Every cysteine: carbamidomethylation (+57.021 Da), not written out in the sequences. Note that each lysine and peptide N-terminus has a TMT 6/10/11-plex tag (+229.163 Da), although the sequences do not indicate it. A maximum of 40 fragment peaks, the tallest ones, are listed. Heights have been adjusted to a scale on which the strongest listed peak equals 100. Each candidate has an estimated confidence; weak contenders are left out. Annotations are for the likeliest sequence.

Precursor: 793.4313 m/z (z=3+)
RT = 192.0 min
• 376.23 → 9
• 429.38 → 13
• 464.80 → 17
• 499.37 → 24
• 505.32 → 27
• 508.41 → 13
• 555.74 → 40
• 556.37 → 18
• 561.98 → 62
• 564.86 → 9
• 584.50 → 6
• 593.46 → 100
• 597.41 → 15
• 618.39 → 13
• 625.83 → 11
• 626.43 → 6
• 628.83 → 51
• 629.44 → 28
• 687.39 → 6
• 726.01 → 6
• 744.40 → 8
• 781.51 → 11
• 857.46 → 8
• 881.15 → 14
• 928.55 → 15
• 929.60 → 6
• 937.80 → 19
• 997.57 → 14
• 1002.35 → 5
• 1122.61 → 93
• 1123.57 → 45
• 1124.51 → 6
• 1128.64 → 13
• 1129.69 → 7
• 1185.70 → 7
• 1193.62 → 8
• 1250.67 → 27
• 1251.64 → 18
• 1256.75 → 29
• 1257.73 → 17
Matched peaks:
593.46	b10(2+)
1122.61	y7
561.98	y7(2+)
628.83	b11(2+)
1123.57	y7+i
555.74	b9-18(2+)
1256.75	b11
505.32	y2
1250.67	y9
937.80	b16(2+)
1251.64	y9+i
1257.73	b11+i
464.80	b7(2+)
597.41	y8(2+)
928.55	b7
881.15	b15(2+)
997.57	b8-18
618.39	y3
508.41	b8(2+)
1128.64	b9
429.38	b6(2+)
781.51	y4
625.83	y9(2+)
564.86	b9(2+)
376.23	y1
744.40	b5
1193.62	y8
857.46	b6
1185.70	b10
1129.69	b9+i
929.60	b7+i
584.50	b10-18(2+)
687.39	b4
1002.35	b17(2+)
Ranked matches: {"SQEIGLASLGAPDEYIEK": "near certain"}
PTMs: only the fixed ones
Formula: C100[13C]8H174N22[15N]2O35
Calculated mass: 2377.2783 Da
Error: -2.6 ppm
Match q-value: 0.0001
Peptide ends: one end was not made by the enzyme
Stretches of unproven order: S1-I4, P12-E14

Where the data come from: organism=Rattus norvegicus. Rats were fed a choline-deficient L-amino acid-defined (CDAA) diet with cholesterol to induce NASH or a choline-supplemented (CSAA) control diet, and liver and plasma were profiled by TMT proteomics at 12 weeks to find fibrosis-predictive plasma biomarkers. Healthy and diseased animals were distributed equally across TMT plexes, and the results were integrated with liver RNA-Seq and histology. Sample details: strain: Han Wistar (RjHan:WI); time: 12 weeks on diet; diet: CDAA and CSAA animals mixed in one TMT plex. The protease here was trypsin. MS instrument: Orbitrap Fusion Lumos | fragmentation: CID. Fragment m/z values are accurate only to about 0.5.